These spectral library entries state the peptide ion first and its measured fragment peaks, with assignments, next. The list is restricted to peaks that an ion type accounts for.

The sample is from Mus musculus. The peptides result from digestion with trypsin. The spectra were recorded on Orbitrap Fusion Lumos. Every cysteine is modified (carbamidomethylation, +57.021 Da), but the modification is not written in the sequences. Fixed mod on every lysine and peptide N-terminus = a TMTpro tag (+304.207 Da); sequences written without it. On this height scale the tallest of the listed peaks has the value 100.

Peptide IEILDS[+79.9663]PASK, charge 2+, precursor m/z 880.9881
305.214(45) [whole tag]; 390.303(41) [a1]
418.298(61) [b1]; 451.319(69) [y1]
519.343(14) [a2]; 538.351(45) [y2]
547.340(86) [b2]; 609.388(10) [y3]
632.429(14) [a3]; 660.424(65) [b3]
688.430(8) [y4-H2O]; 706.441(100) [y4]
745.514(6) [a4]; 773.508(34) [b4]
775.462(33) [y5-H3PO4]; 831.998(72) [p-H3PO4²⁺]
888.534(45) [b5]; 890.488(23) [y6-H3PO4]
957.556(49) [b6-H3PO4]; 1003.571(14) [y7-H3PO4]
1116.654(9) [y8-H3PO4]; 1125.643(5) [b8-H3PO4]
1212.678(8) [b9-H3PO4]; 1245.697(14) [y9-H3PO4]
Assignment confidence: confident, 99%

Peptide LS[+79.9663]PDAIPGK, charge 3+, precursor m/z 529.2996
155.081(4) [int(PG)]; 185.092(2) [int(PD-CO)]
213.087(3) [int(PD)]; 284.125(2) [int(PDA)]
305.214(6) [whole tag]; 390.303(2) [a1]
418.298(11) [b1]; 451.319(17) [y1]
487.319(27) [b2-H3PO4]; 508.341(50) [y2]
585.295(2) [b2]; 605.393(100) [y3]
699.399(66) [b4-H3PO4]; 770.435(45) [b5-H3PO4]
797.375(20) [b4]; 840.418(2) [a5]
868.412(16) [b5]; 883.519(7) [b6-H3PO4]
953.502(1) [a6]; 981.495(2) [b6]
Assignment confidence: confident, 99%

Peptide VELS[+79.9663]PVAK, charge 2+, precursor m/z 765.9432
305.214(44) [whole tag]; 376.287(20) [a1]
404.282(54) [b1]; 451.319(78) [y1]
505.330(7) [a2]; 522.356(47) [y2]
533.325(50) [b2]; 621.424(6) [y3]
646.408(24) [b3]; 700.468(5) [y4-H2O]
715.429(74) [b4-H3PO4]; 716.953(100) [p-H3PO4²⁺]
718.477(61) [y4]; 787.498(22) [y5-H3PO4]
812.482(7) [b5-H3PO4]; 900.582(15) [y6-H3PO4]
911.550(15) [b6-H3PO4]; 982.586(11) [b7-H3PO4]
1029.622(14) [y7-H3PO4]
Assignment confidence: confident, 99%

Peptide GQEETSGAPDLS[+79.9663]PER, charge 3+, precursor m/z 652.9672
175.118(12) [y1]; 213.086(13) [int(PD)]
305.214(12) [whole tag]; 362.235(25) [b1]
401.213(28) [y3]; 470.235(8) [y4-H3PO4]
490.294(43) [b2]; 583.319(53) [y5-H3PO4]
591.342(9) [a3]; 619.336(53) [b3]
720.384(6) [a4]; 748.379(38) [b4]
795.399(100) [y7-H3PO4]; 831.417(7) [b5-H2O]
849.426(7) [b5]; 866.437(7) [y8-H3PO4]
893.375(32) [y7]; 918.447(5) [b6-H2O]
923.457(24) [y9-H3PO4]; 975.469(12) [b7-H2O]
993.479(10) [b7]; 1010.488(14) [y10-H3PO4]
1064.517(7) [b8]; 1111.536(8) [y11-H3PO4]
Assignment confidence: confident, 99%

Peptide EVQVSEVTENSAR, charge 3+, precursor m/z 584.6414
158.092(3) [y1-NH3]; 169.097(4) [int(VS-H2O)]
175.119(16) [y1]; 183.113(5) [int(VT-H2O)]
187.107(3) [int(VS)]; 189.087(5) [int(SE-CO)]
199.071(6) [int(SE-H2O)]; 201.123(5) [int(VT)]
217.082(10) [int(SE)]; 228.134(3) [int(VQ)]
231.098(3) [int(TE)]; 246.156(3) [y2]
305.214(23) [whole tag]; 333.188(4) [y3]
406.262(4) [a1]; 430.204(4) [y4-NH3]
434.257(57) [b1]; 447.231(22) [y4]
505.331(7) [a2]; 533.325(62) [b2]
558.263(3) [y5-H2O]; 576.274(19) [y5]
633.389(9) [a3]; 661.384(100) [b3]
677.321(60) [y6]; 732.458(3) [a4]
760.452(21) [b4]; 776.389(41) [y7]
829.474(14) [b5-H2O]; 847.484(6) [b5]
887.420(6) [y8-H2O]; 905.431(22) [y8]
958.509(6) [b6-H2O]; 974.450(6) [y9-H2O]
976.527(10) [b6]; 992.463(48) [y9]
1091.532(11) [y10]
Assignment confidence: confident, 99%

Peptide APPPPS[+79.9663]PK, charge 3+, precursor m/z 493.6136
195.113(1) [int(PP)]; 305.214(9) [whole tag]
348.256(4) [a1]; 362.111(1) [int(PPS[+79.9663])]
376.251(100) [b1]; 406.255(2) [y5-H3PO4²⁺]
451.319(17) [y1]; 473.304(13) [b2]
548.372(23) [y2]; 617.393(7) [y3-H3PO4]
714.446(9) [y4-H3PO4]; 811.498(1) [y5-H3PO4]
909.476(3) [y5]
Assignment confidence: confident, 99%